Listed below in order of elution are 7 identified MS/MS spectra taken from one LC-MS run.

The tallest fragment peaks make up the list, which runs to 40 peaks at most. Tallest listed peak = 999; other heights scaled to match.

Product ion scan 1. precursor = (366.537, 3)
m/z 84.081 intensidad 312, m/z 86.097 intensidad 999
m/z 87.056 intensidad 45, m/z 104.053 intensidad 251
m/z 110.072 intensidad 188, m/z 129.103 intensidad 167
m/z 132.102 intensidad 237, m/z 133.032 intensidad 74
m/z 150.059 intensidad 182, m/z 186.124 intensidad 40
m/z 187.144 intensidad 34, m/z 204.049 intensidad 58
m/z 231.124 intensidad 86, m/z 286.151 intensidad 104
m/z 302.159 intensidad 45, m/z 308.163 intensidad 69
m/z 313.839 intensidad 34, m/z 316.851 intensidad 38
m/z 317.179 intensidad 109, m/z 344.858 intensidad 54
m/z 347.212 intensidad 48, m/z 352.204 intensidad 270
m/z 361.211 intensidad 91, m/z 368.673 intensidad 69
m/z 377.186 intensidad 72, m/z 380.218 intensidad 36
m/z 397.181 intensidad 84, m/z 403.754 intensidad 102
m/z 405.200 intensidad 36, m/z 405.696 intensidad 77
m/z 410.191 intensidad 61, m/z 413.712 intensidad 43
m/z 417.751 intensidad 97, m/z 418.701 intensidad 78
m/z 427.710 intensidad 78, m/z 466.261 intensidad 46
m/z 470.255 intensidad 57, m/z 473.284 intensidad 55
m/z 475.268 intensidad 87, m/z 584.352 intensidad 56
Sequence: REIGKHINM (almost certain, 99%)
Molecular formula: C46H80N16O13S
Monoisotopic mass: 1096.5811 Da
Peak labels:
m/z 84.081 intensidad 312 immonium K-NH3, m/z 86.097 intensidad 999 immonium L/I
m/z 87.056 intensidad 45 immonium N, m/z 104.053 intensidad 251 immonium M
m/z 110.072 intensidad 188 immonium H, m/z 129.103 intensidad 167 none
m/z 132.102 intensidad 237 none, m/z 133.032 intensidad 74 none
m/z 150.059 intensidad 182 y1+, m/z 186.124 intensidad 40 internal-GK
m/z 187.144 intensidad 34 none, m/z 204.049 intensidad 58 none
m/z 231.124 intensidad 86 none, m/z 286.151 intensidad 104 b2+
m/z 302.159 intensidad 45 none, m/z 308.163 intensidad 69 none
m/z 313.839 intensidad 34 none, m/z 316.851 intensidad 38 none
m/z 317.179 intensidad 109 none, m/z 344.858 intensidad 54 none
m/z 347.212 intensidad 48 none, m/z 352.204 intensidad 270 b6-H2O++
m/z 361.211 intensidad 91 b6++, m/z 368.673 intensidad 69 none
m/z 377.186 intensidad 72 y3+, m/z 380.218 intensidad 36 none
m/z 397.181 intensidad 84 none, m/z 403.754 intensidad 102 none
m/z 405.200 intensidad 36 none, m/z 405.696 intensidad 77 none
m/z 410.191 intensidad 61 none, m/z 413.712 intensidad 43 none
m/z 417.751 intensidad 97 b7++, m/z 418.701 intensidad 78 none
m/z 427.710 intensidad 78 none, m/z 466.261 intensidad 46 b8-NH3++
m/z 470.255 intensidad 57 none, m/z 473.284 intensidad 55 none
m/z 475.268 intensidad 87 none, m/z 584.352 intensidad 56 b5+

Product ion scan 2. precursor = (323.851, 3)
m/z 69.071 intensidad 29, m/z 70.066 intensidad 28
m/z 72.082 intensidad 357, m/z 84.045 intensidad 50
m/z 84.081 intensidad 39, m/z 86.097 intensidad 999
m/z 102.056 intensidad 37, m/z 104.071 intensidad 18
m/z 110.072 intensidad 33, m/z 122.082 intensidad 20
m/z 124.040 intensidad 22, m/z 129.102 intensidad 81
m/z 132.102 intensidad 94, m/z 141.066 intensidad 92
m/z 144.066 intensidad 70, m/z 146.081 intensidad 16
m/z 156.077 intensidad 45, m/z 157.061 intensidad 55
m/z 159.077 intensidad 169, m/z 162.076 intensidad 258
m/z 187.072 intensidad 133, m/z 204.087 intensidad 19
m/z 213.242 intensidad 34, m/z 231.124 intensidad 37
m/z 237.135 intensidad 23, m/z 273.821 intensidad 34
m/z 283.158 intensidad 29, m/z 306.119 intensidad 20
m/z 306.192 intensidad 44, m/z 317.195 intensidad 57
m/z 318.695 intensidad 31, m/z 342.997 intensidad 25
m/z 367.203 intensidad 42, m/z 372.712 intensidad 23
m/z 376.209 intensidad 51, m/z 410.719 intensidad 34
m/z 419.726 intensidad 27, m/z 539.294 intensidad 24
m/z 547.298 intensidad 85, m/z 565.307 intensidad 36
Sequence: GEIKHVSSL (highly likely, 95%)
Molecular formula: C42H72N12O14
Monoisotopic mass: 968.5291 Da
Peak labels:
m/z 69.071 intensidad 29 none, m/z 70.066 intensidad 28 none
m/z 72.082 intensidad 357 immonium V, m/z 84.045 intensidad 50 immonium E-H2O
m/z 84.081 intensidad 39 immonium K-NH3, m/z 86.097 intensidad 999 immonium L/I
m/z 102.056 intensidad 37 immonium E, m/z 104.071 intensidad 18 none
m/z 110.072 intensidad 33 immonium H, m/z 122.082 intensidad 20 none
m/z 124.040 intensidad 22 none, m/z 129.102 intensidad 81 none
m/z 132.102 intensidad 94 y1+, m/z 141.066 intensidad 92 none
m/z 144.066 intensidad 70 none, m/z 146.081 intensidad 16 none
m/z 156.077 intensidad 45 none, m/z 157.061 intensidad 55 none
m/z 159.077 intensidad 169 a2+, m/z 162.076 intensidad 258 none
m/z 187.072 intensidad 133 b2+, m/z 204.087 intensidad 19 none
m/z 213.242 intensidad 34 none, m/z 231.124 intensidad 37 none
m/z 237.135 intensidad 23 internal-HV, m/z 273.821 intensidad 34 none
m/z 283.158 intensidad 29 b5++, m/z 306.119 intensidad 20 none
m/z 306.192 intensidad 44 none, m/z 317.195 intensidad 57 none
m/z 318.695 intensidad 31 none, m/z 342.997 intensidad 25 none
m/z 367.203 intensidad 42 b7-H2O++, m/z 372.712 intensidad 23 none
m/z 376.209 intensidad 51 b7++, m/z 410.719 intensidad 34 b8-H2O++
m/z 419.726 intensidad 27 b8++, m/z 539.294 intensidad 24 none
m/z 547.298 intensidad 85 b5-H2O+, m/z 565.307 intensidad 36 b5+

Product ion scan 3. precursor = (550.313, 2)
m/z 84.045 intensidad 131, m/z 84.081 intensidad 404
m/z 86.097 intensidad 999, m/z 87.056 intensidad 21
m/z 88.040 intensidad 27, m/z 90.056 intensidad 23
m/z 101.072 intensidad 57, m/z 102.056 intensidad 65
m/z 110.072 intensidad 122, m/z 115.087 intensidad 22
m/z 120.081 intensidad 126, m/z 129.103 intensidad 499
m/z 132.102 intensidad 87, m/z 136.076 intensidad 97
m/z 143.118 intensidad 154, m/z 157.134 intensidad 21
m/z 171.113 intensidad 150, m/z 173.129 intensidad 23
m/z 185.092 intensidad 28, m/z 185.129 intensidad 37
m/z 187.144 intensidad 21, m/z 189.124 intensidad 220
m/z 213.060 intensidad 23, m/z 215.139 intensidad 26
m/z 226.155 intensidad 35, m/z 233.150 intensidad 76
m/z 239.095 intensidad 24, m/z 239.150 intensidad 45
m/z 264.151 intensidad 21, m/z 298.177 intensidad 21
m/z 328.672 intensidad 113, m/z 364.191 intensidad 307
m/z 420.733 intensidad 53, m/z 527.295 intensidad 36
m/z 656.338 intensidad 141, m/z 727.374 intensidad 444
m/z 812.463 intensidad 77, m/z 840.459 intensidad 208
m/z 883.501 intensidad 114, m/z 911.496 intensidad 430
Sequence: REIQEAIAVA (almost certain, 99%)
Molecular formula: C47H82N14O16
Monoisotopic mass: 1098.6033 Da
Peak labels:
m/z 84.045 intensidad 131 immonium E-H2O, m/z 84.081 intensidad 404 none
m/z 86.097 intensidad 999 immonium L/I, m/z 87.056 intensidad 21 none
m/z 88.040 intensidad 27 none, m/z 90.056 intensidad 23 y1+
m/z 101.072 intensidad 57 immonium Q, m/z 102.056 intensidad 65 immonium E
m/z 110.072 intensidad 122 none, m/z 115.087 intensidad 22 none
m/z 120.081 intensidad 126 none, m/z 129.103 intensidad 499 none
m/z 132.102 intensidad 87 none, m/z 136.076 intensidad 97 none
m/z 143.118 intensidad 154 none, m/z 157.134 intensidad 21 internal-AI-CO
m/z 171.113 intensidad 150 y2-H2O+, m/z 173.129 intensidad 23 none
m/z 185.092 intensidad 28 none, m/z 185.129 intensidad 37 internal-AI
m/z 187.144 intensidad 21 none, m/z 189.124 intensidad 220 y2+
m/z 213.060 intensidad 23 none, m/z 215.139 intensidad 26 none
m/z 226.155 intensidad 35 none, m/z 233.150 intensidad 76 none
m/z 239.095 intensidad 24 none, m/z 239.150 intensidad 45 none
m/z 264.151 intensidad 21 none, m/z 298.177 intensidad 21 none
m/z 328.672 intensidad 113 b5++, m/z 364.191 intensidad 307 b6++
m/z 420.733 intensidad 53 b7++, m/z 527.295 intensidad 36 b4+
m/z 656.338 intensidad 141 b5+, m/z 727.374 intensidad 444 b6+
m/z 812.463 intensidad 77 a7+, m/z 840.459 intensidad 208 b7+
m/z 883.501 intensidad 114 a8+, m/z 911.496 intensidad 430 b8+

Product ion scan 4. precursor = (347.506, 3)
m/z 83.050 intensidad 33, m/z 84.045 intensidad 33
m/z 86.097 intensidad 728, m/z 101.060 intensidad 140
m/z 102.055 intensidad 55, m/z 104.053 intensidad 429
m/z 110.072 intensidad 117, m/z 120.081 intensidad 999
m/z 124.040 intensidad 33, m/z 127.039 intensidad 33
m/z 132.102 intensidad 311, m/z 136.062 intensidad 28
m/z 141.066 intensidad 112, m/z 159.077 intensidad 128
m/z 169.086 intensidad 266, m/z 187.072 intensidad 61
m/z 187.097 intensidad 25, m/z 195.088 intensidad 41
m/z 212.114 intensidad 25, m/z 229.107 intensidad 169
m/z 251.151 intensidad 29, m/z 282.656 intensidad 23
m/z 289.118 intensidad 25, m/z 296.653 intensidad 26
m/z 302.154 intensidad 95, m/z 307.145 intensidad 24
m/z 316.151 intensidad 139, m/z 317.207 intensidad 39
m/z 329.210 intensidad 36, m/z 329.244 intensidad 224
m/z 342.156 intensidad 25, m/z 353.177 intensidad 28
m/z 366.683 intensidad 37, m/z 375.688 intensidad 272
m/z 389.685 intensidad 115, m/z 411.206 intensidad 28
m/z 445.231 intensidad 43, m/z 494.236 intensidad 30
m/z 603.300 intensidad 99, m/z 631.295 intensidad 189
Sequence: GELHGHFML (almost certain, 98%)
Molecular formula: C47H69N13O12S
Monoisotopic mass: 1039.4909 Da
Peak labels:
m/z 83.050 intensidad 33 none, m/z 84.045 intensidad 33 immonium E-H2O
m/z 86.097 intensidad 728 immonium L/I, m/z 101.060 intensidad 140 none
m/z 102.055 intensidad 55 immonium E, m/z 104.053 intensidad 429 immonium M
m/z 110.072 intensidad 117 immonium H, m/z 120.081 intensidad 999 immonium F
m/z 124.040 intensidad 33 none, m/z 127.039 intensidad 33 none
m/z 132.102 intensidad 311 y1+, m/z 136.062 intensidad 28 none
m/z 141.066 intensidad 112 none, m/z 159.077 intensidad 128 a2+
m/z 169.086 intensidad 266 none, m/z 187.072 intensidad 61 b2+
m/z 187.097 intensidad 25 none, m/z 195.088 intensidad 41 internal-HG
m/z 212.114 intensidad 25 none, m/z 229.107 intensidad 169 none
m/z 251.151 intensidad 29 internal-LH, m/z 282.656 intensidad 23 none
m/z 289.118 intensidad 25 none, m/z 296.653 intensidad 26 none
m/z 302.154 intensidad 95 none, m/z 307.145 intensidad 24 b6-H2O++
m/z 316.151 intensidad 139 b6++, m/z 317.207 intensidad 39 none
m/z 329.210 intensidad 36 none, m/z 329.244 intensidad 224 none
m/z 342.156 intensidad 25 internal-GHF, m/z 353.177 intensidad 28 none
m/z 366.683 intensidad 37 none, m/z 375.688 intensidad 272 none
m/z 389.685 intensidad 115 b7++, m/z 411.206 intensidad 28 none
m/z 445.231 intensidad 43 internal-LHGH, m/z 494.236 intensidad 30 b5+
m/z 603.300 intensidad 99 a6+, m/z 631.295 intensidad 189 b6+

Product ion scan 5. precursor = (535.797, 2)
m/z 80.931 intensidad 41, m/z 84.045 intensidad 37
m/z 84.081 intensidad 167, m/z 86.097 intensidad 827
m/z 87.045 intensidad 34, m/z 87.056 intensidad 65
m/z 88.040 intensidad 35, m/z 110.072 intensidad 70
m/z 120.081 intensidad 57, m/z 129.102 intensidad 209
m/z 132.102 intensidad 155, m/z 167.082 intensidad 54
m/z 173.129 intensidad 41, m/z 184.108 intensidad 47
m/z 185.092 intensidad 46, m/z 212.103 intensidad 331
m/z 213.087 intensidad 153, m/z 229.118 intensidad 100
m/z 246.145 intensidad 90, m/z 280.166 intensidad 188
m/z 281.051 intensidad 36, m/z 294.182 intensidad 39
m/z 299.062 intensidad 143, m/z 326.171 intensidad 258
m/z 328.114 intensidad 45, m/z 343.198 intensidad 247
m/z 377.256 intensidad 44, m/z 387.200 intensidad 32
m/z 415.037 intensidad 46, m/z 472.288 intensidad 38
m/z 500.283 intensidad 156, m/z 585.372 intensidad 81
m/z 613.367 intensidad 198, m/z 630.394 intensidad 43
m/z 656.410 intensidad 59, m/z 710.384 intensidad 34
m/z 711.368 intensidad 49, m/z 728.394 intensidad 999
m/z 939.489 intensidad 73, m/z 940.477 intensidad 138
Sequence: RETILDPNL (almost certain, 99%)
Molecular formula: C46H79N13O16
Monoisotopic mass: 1069.5768 Da
Peak labels:
m/z 80.931 intensidad 41 none, m/z 84.045 intensidad 37 immonium E-H2O
m/z 84.081 intensidad 167 none, m/z 86.097 intensidad 827 immonium L/I
m/z 87.045 intensidad 34 none, m/z 87.056 intensidad 65 immonium N
m/z 88.040 intensidad 35 immonium D, m/z 110.072 intensidad 70 none
m/z 120.081 intensidad 57 none, m/z 129.102 intensidad 209 none
m/z 132.102 intensidad 155 y1+, m/z 167.082 intensidad 54 none
m/z 173.129 intensidad 41 none, m/z 184.108 intensidad 47 internal-PN-CO
m/z 185.092 intensidad 46 internal-DP-CO, m/z 212.103 intensidad 331 internal-PN
m/z 213.087 intensidad 153 internal-DP, m/z 229.118 intensidad 100 y2-NH3+
m/z 246.145 intensidad 90 y2+, m/z 280.166 intensidad 188 none
m/z 281.051 intensidad 36 none, m/z 294.182 intensidad 39 none
m/z 299.062 intensidad 143 none, m/z 326.171 intensidad 258 y3-NH3+
m/z 328.114 intensidad 45 none, m/z 343.198 intensidad 247 y3+
m/z 377.256 intensidad 44 none, m/z 387.200 intensidad 32 b3+
m/z 415.037 intensidad 46 none, m/z 472.288 intensidad 38 a4+
m/z 500.283 intensidad 156 b4+, m/z 585.372 intensidad 81 a5+
m/z 613.367 intensidad 198 b5+, m/z 630.394 intensidad 43 none
m/z 656.410 intensidad 59 none, m/z 710.384 intensidad 34 b6-H2O+
m/z 711.368 intensidad 49 b6-NH3+, m/z 728.394 intensidad 999 b6+
m/z 939.489 intensidad 73 b8+, m/z 940.477 intensidad 138 none

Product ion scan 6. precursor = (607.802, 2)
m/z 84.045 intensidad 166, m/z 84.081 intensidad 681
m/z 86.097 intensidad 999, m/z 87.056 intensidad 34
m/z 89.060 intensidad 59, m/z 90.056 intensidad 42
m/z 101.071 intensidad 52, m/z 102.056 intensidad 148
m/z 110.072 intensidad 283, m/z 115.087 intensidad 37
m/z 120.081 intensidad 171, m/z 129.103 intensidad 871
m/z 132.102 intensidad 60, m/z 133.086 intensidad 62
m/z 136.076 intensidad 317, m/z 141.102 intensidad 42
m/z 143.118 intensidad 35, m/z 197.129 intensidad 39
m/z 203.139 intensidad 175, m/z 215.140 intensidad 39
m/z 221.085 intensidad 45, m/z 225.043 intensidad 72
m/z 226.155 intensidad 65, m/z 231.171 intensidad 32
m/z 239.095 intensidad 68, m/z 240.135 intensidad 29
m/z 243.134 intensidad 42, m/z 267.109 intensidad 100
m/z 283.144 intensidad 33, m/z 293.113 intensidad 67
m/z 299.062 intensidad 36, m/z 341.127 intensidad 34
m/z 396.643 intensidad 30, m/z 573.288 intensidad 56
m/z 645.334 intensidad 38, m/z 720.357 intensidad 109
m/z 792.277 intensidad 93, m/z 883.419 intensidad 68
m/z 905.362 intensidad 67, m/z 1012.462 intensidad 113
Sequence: KESEVFYELA (almost certain, 99%)
Molecular formula: C56H83N11O19
Monoisotopic mass: 1213.5867 Da
Peak labels:
m/z 84.045 intensidad 166 immonium E-H2O, m/z 84.081 intensidad 681 immonium K-NH3
m/z 86.097 intensidad 999 immonium L/I, m/z 87.056 intensidad 34 none
m/z 89.060 intensidad 59 none, m/z 90.056 intensidad 42 y1+
m/z 101.071 intensidad 52 none, m/z 102.056 intensidad 148 immonium E
m/z 110.072 intensidad 283 none, m/z 115.087 intensidad 37 none
m/z 120.081 intensidad 171 immonium F, m/z 129.103 intensidad 871 none
m/z 132.102 intensidad 60 none, m/z 133.086 intensidad 62 none
m/z 136.076 intensidad 317 immonium Y, m/z 141.102 intensidad 42 none
m/z 143.118 intensidad 35 none, m/z 197.129 intensidad 39 none
m/z 203.139 intensidad 175 y2+, m/z 215.140 intensidad 39 none
m/z 221.085 intensidad 45 none, m/z 225.043 intensidad 72 none
m/z 226.155 intensidad 65 none, m/z 231.171 intensidad 32 none
m/z 239.095 intensidad 68 none, m/z 240.135 intensidad 29 b2-H2O+
m/z 243.134 intensidad 42 none, m/z 267.109 intensidad 100 none
m/z 283.144 intensidad 33 none, m/z 293.113 intensidad 67 none
m/z 299.062 intensidad 36 none, m/z 341.127 intensidad 34 none
m/z 396.643 intensidad 30 none, m/z 573.288 intensidad 56 b5+
m/z 645.334 intensidad 38 none, m/z 720.357 intensidad 109 b6+
m/z 792.277 intensidad 93 none, m/z 883.419 intensidad 68 b7+
m/z 905.362 intensidad 67 none, m/z 1012.462 intensidad 113 b8+

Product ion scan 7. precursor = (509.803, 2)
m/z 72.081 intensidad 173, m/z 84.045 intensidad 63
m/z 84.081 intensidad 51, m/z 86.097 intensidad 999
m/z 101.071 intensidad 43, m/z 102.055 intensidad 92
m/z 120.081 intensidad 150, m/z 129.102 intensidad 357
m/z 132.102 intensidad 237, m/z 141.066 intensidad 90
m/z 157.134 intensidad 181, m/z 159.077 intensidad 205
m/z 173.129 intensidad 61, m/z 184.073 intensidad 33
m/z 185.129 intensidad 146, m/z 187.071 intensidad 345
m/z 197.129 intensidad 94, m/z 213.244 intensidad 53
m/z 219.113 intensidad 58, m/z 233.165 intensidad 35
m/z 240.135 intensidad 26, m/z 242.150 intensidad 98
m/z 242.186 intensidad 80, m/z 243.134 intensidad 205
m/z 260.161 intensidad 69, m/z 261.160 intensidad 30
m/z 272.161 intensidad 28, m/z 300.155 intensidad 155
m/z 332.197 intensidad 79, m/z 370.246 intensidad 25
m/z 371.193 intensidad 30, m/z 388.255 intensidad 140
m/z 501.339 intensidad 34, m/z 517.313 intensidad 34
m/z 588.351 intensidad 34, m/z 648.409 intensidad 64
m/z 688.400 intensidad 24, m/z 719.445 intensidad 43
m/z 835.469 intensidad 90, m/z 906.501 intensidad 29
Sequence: GELAFIKQL (highly likely, 90%); else AIDAFLKQL (less likely, 10%)
Molecular formula: C48H79N11O13
Monoisotopic mass: 1017.5859 Da
Peak labels, taking the likeliest candidate:
m/z 72.081 intensidad 173 none, m/z 84.045 intensidad 63 immonium E-H2O
m/z 84.081 intensidad 51 immonium K-NH3, m/z 86.097 intensidad 999 immonium L/I
m/z 101.071 intensidad 43 immonium Q, m/z 102.055 intensidad 92 immonium E
m/z 120.081 intensidad 150 immonium F, m/z 129.102 intensidad 357 none
m/z 132.102 intensidad 237 y1+, m/z 141.066 intensidad 90 none
m/z 157.134 intensidad 181 internal-LA-CO, m/z 159.077 intensidad 205 a2+
m/z 173.129 intensidad 61 none, m/z 184.073 intensidad 33 none
m/z 185.129 intensidad 146 internal-LA, m/z 187.071 intensidad 345 b2+
m/z 197.129 intensidad 94 none, m/z 213.244 intensidad 53 none
m/z 219.113 intensidad 58 internal-AF, m/z 233.165 intensidad 35 internal-FI-CO
m/z 240.135 intensidad 26 none, m/z 242.150 intensidad 98 y2-H2O+
m/z 242.186 intensidad 80 internal-IK, m/z 243.134 intensidad 205 y2-NH3+
m/z 260.161 intensidad 69 y2+, m/z 261.160 intensidad 30 internal-FI
m/z 272.161 intensidad 28 a3+, m/z 300.155 intensidad 155 b3+
m/z 332.197 intensidad 79 internal-LAF, m/z 370.246 intensidad 25 y3-H2O+
m/z 371.193 intensidad 30 b4+, m/z 388.255 intensidad 140 y3+
m/z 501.339 intensidad 34 y4+, m/z 517.313 intensidad 34 internal-FIKQ
m/z 588.351 intensidad 34 none, m/z 648.409 intensidad 64 y5+
m/z 688.400 intensidad 24 none, m/z 719.445 intensidad 43 y6+
m/z 835.469 intensidad 90 none, m/z 906.501 intensidad 29 none

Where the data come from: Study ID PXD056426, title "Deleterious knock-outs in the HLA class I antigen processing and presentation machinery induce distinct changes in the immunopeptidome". In terms of species, the sample is from Homo sapiens. Recorded for this sample: strain: HAP1; material: cultured cells; extract: HLA class I immunopeptides (W6/32 immunoprecipitation). A protease was not used on the sample before the peptides were measured. Peptides were fragmented with HCD and the spectra were recorded on Q Exactive HF.